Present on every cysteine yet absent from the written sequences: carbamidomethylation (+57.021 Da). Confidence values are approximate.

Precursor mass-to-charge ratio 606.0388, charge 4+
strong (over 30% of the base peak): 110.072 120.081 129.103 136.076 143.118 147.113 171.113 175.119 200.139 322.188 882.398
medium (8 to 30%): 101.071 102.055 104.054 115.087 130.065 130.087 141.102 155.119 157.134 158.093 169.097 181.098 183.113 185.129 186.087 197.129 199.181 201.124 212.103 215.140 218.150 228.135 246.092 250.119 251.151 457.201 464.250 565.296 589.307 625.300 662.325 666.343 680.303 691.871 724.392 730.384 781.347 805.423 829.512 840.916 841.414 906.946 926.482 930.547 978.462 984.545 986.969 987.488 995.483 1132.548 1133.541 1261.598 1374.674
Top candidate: VANYCSTHLLEHITTNEDFR at M+1 [0.90]
Mods: only the fixed ones
Molecular formula: C104H158N30O35S
Calculated mass: 2419.1227 Da
Explained intensity: 51%
Bonds covered: 12 of 19
Protein match: Protein phosphatase 1B (PPM1B, O75688)
Location: 67-86
Protein's organism: Homo sapiens
Measured neutral mass: 2420.126 Da (M+1 peak)
Residues whose order the peaks leave open: V1-A2, N3-Y4, S6-L9, N16-D18
Ions assigned: 102.055 -> Imm-E | 110.072 -> Imm-H | 120.081 -> Imm-F | 136.076 -> Imm-Y | 143.118 -> a2 | 158.093 -> y1-17 | 171.113 -> b2 | 175.119 -> y1 | 186.087 -> AN internal | 197.129 -> IT-18 internal | 215.140 -> IT internal | 251.151 -> HL internal | 322.188 -> y2 | 680.303 -> y5 | 781.347 -> y6 | 882.398 -> y7 | 906.946 -> y15^2 | 978.462 -> y8-17 | 986.969 -> y16^2 | 995.483 -> y8 | 1132.548 -> y9 | 1261.598 -> y10 | 1374.674 -> y11

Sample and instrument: The specimen is from Homo sapiens. Sample conditions: material: liver tissue; method: LC-MS/MS, Q Exactive HF. Peptides were produced with trypsin as the protease. Peptides were fragmented with HCD.